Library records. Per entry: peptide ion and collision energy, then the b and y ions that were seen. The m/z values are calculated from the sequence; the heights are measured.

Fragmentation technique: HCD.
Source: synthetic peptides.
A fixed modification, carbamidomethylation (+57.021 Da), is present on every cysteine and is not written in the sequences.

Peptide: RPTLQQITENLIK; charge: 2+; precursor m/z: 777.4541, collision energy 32
1181.627(10000) (b10)
647.859(9648) (b11²⁺)
1294.711(9365) (b11)
591.317(9019) (b10²⁺)
147.113(7241) (y1)
837.494(6968) (b7)
1067.584(6421) (b9)
260.197(6045) (y2)
1407.795(4133) (b12)
724.410(4089) (b6)
938.542(3210) (b8)
469.775(3154) (b8²⁺)
534.296(3018) (b9²⁺)
487.324(2300) (y4)
596.352(2089) (b5)
373.281(1593) (y3)
419.251(1542) (b7²⁺)
717.414(1360) (y6)
362.709(1097) (b6²⁺)
468.293(1019) (b4)
1397.800(847) (y12)
254.161(808) (b2)
616.366(683) (y5)
704.401(512) (b12²⁺)
355.209(216) (b3)
830.498(207) (y7)

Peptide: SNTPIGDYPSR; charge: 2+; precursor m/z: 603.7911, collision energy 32
904.452(10000) (y8)
694.315(7261) (y6)
522.267(5327) (y4)
202.082(4963) (b2)
452.730(4692) (y8²⁺)
807.400(2751) (y7)
303.130(1857) (b3)
359.204(1376) (y3)
503.254(1180) (y9²⁺)
1005.500(928) (y9)
637.294(800) (y5)
175.119(406) (y1)
404.203(165) (y7²⁺)
262.151(123) (y2)
400.183(87) (b4)
513.267(63) (b5)

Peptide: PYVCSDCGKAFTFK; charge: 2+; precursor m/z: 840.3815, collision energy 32
261.123(10000) (b2)
1320.571(6108) (y11)
1160.541(3892) (y10)
1419.640(3381) (y12)
147.113(2554) (y1)
395.229(2450) (y3)
294.181(2122) (y2)
710.323(2003) (y12²⁺)
1285.534(1841) (b11)
360.192(1644) (b3)
1073.508(1517) (y9)
660.789(1490) (y11²⁺)
613.334(1420) (y5)
542.297(1337) (y4)

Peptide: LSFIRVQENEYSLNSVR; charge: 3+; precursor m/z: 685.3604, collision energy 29
927.479(10000) (y15²⁺)
675.378(9673) (y6)
970.995(9170) (y16²⁺)
838.442(6113) (y7)
475.262(3804) (y4)
588.346(3750) (y5)
201.123(3145) (b2)
853.945(3115) (y14²⁺)
1216.632(2471) (b10)
797.403(1805) (y13²⁺)
608.820(1675) (b10²⁺)
973.547(1598) (b8)
967.484(1577) (y8)
844.504(1558) (b7)
175.119(1324) (y1)
617.377(1095) (b5)
1081.527(965) (y9)
1087.589(938) (b9)
348.192(911) (b3)
361.219(832) (y3)
716.445(659) (b6)
544.298(604) (b9²⁺)
419.725(520) (y7²⁺)
1210.570(493) (y10)
487.277(354) (b8²⁺)
1379.695(317) (b11)
274.187(289) (y2)
1466.727(287) (b12)
461.276(273) (b4)
733.867(255) (b12²⁺)
422.756(182) (b7²⁺)
1437.697(166) (y12)
338.193(166) (y6²⁺)
294.677(148) (y5²⁺)

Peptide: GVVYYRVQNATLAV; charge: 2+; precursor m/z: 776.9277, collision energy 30
1251.648(10000) (b11)
256.166(9038) (b3)
189.123(7949) (y2)
965.520(5718) (b8)
575.804(4792) (b10²⁺)
1150.600(4395) (b10)
157.097(3804) (b2)
626.328(3733) (b11²⁺)
1364.732(3481) (b12)
738.393(2900) (b6)
540.285(2666) (b9²⁺)
1079.563(2644) (b9)
837.462(2468) (b7)
1297.690(2313) (y11)
1134.627(2281) (y10)
419.229(1858) (b4)
419.235(1858) (b7²⁺)
582.292(1766) (b5)
118.086(1659) (y1)
302.207(1464) (y3)
971.563(1036) (y9)
1435.769(702) (b13)
483.264(687) (b8²⁺)
682.870(617) (b12²⁺)
1396.758(528) (y12)
718.388(352) (b13²⁺)
716.394(197) (y7)

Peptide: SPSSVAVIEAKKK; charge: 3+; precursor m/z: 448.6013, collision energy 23
580.356(10000) (y11²⁺)
185.092(2575) (b2)
628.882(1472) (y12²⁺)
536.840(1461) (y10²⁺)
443.790(998) (y8²⁺)
603.382(993) (y5)
493.324(955) (y9²⁺)
716.466(654) (y6)
358.737(590) (y6²⁺)
628.330(588) (b7)
529.262(567) (b6)
474.340(458) (y4)
147.113(278) (y1)
272.124(262) (b3)
408.271(247) (y7²⁺)
886.572(212) (y8)
599.346(198) (b12²⁺)
815.535(194) (y7)
237.674(186) (y4²⁺)
302.195(162) (y5²⁺)
275.208(149) (y2)
458.225(148) (b5)
403.303(122) (y3)
359.156(113) (b4)
741.414(72) (b8)
870.457(62) (b9)

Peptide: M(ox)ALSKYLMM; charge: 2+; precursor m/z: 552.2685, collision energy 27
823.438(10000) (b7)
150.058(9150) (y1)
281.099(7031) (y2)
772.373(6040) (y6)
219.080(5864) (b2)
885.457(5635) (y7)
954.479(4448) (b8)
332.164(4434) (b3)
710.354(2446) (b6)
477.743(1270) (b8²⁺)
956.494(1237) (y8)
412.223(1043) (b7²⁺)
685.341(1000) (y5)
419.196(636) (b4)
443.232(439) (y7²⁺)
355.681(374) (b6²⁺)

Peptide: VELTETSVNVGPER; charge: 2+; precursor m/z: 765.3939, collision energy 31
229.118(10000) (b2)
958.495(6465) (y9)
1188.585(5327) (y11)
458.236(4990) (y4)
857.448(4473) (y8)
671.347(3474) (y6)
1087.538(3188) (y10)
770.416(1953) (y7)
342.202(1683) (b3)
1301.670(1659) (y12)
175.119(1559) (y1)
401.214(1414) (y3)
557.304(1074) (y5)
443.250(935) (b4)
1072.552(647) (b10)
973.484(625) (b9)
859.441(618) (b8)
760.372(390) (b7)
572.293(352) (b5)

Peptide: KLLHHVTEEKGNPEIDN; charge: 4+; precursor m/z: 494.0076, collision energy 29
133.061(10000) (y1)
538.286(9858) (b14³⁺)
806.926(3965) (b14²⁺)
614.323(3142) (b16³⁺)
364.732(2708) (b6²⁺)
495.272(2064) (b13³⁺)
693.878(1937) (b12²⁺)
462.921(1899) (b12³⁺)
248.088(1766) (y2)
575.981(1498) (b15³⁺)
315.198(934) (b5²⁺)
492.329(809) (b4)
629.388(754) (b5)
415.256(731) (b7²⁺)
544.298(557) (b9²⁺)
636.857(489) (b11²⁺)
479.777(411) (b8²⁺)
242.186(335) (b2)
355.270(240) (b3)

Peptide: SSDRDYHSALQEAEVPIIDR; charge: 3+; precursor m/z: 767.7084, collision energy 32
613.367(10000) (y5)
510.212(8462) (b9²⁺)
912.515(6421) (y8)
474.694(6211) (b8²⁺)
630.784(5044) (b11²⁺)
566.755(4299) (b10²⁺)
175.119(4182) (y1)
695.305(4094) (b12²⁺)
1041.557(3967) (y9)
795.345(3301) (b14²⁺)
841.478(3242) (y7)
431.178(2917) (b7²⁺)
712.435(2908) (y6)
561.226(2502) (b5)
730.824(2417) (b13²⁺)
1169.616(2303) (y10)
861.349(1824) (b7)
1132.502(1614) (b10)
844.879(1224) (b15²⁺)
307.187(1213) (y5²⁺)
1282.700(989) (y11)
1019.418(953) (b9)
403.230(889) (y3)
1353.737(605) (y12)
290.146(576) (y2)
516.314(533) (y4)
585.312(262) (y10²⁺)